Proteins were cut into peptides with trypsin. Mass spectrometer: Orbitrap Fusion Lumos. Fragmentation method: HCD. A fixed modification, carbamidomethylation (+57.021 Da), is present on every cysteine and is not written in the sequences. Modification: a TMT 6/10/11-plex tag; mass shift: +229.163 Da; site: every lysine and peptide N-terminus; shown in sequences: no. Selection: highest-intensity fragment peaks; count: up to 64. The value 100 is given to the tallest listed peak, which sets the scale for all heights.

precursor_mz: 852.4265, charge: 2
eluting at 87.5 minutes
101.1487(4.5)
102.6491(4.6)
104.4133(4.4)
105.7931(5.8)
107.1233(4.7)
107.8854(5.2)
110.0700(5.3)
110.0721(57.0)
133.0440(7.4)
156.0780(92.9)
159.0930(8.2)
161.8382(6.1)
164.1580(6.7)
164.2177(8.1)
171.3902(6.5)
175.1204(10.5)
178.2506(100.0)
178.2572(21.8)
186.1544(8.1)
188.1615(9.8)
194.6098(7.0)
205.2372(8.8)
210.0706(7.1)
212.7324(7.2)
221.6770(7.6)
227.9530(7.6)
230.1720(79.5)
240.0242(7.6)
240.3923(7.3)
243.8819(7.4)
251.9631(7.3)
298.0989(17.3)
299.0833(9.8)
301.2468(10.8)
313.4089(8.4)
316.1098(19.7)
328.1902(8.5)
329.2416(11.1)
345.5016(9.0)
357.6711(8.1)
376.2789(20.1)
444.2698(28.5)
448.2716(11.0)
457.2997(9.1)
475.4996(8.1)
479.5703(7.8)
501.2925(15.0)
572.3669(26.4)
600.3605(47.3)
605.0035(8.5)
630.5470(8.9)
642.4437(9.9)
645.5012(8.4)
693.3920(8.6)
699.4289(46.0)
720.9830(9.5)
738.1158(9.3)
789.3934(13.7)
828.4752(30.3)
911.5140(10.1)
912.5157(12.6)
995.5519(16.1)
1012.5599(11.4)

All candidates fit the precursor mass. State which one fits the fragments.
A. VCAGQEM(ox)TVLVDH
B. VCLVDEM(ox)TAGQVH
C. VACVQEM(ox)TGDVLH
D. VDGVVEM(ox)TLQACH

Select D (VDGVVEM(ox)TLQACH).

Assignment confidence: 99%
Peak labels: 156.0780 [y1] | 316.1098 [y2] | 329.2416 [b1] | 444.2698 [b2] | 501.2925 [b3] | 600.3605 [b4] | 699.4289 [b5] | 828.4752 [b6] | 298.0989 [y2-H2O] | 911.5140 [b7-CH4SO] | 1012.5599 [b8-CH4SO] | 301.2468 [a1] | 572.3669 [a4] | 328.1902 [internal VVE] | 110.0721 [imm(H)] | 133.0440 [imm(C(cam))] | 230.1720 [cleaved tag]